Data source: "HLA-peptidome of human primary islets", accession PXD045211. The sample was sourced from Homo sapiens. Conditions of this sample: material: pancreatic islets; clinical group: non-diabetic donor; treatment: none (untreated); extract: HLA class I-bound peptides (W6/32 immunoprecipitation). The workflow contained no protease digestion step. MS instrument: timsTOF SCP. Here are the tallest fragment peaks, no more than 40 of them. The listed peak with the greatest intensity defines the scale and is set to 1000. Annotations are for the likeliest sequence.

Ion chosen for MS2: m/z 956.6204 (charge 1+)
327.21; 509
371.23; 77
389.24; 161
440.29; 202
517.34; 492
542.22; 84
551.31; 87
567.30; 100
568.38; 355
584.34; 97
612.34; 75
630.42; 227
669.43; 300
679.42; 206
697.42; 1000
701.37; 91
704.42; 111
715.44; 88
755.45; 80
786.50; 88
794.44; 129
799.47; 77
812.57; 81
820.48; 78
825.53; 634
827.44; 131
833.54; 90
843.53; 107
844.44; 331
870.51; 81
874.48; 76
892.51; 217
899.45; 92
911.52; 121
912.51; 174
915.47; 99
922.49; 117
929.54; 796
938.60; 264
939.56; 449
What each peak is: 389.24 (y3 +EKL) | 517.34 (y4 +K) | 630.42 (y5 +I) | 786.50 (y7 +GV) | 843.53 (y8 +G) | 327.21 (b4) | 440.29 (b5 +I) | 568.38 (b6 +K) | 697.42 (b7 +E) | 825.53 (b8 +K) | 371.23 (y3-H2O) | 679.42 (b7-H2O) | 669.43 (a7) | 938.60 (prec-H2O) | 939.56 (prec-NH3)
Hits:
#1 LGGVIKEKL [very strong, 99%]
Elemental formula: C44H81N11O12 | Bonds covered: 7 of 8 | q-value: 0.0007 | Source protein: Nucleolar protein 58 (NOP58, Q9Y2X3) | Organism: Homo sapiens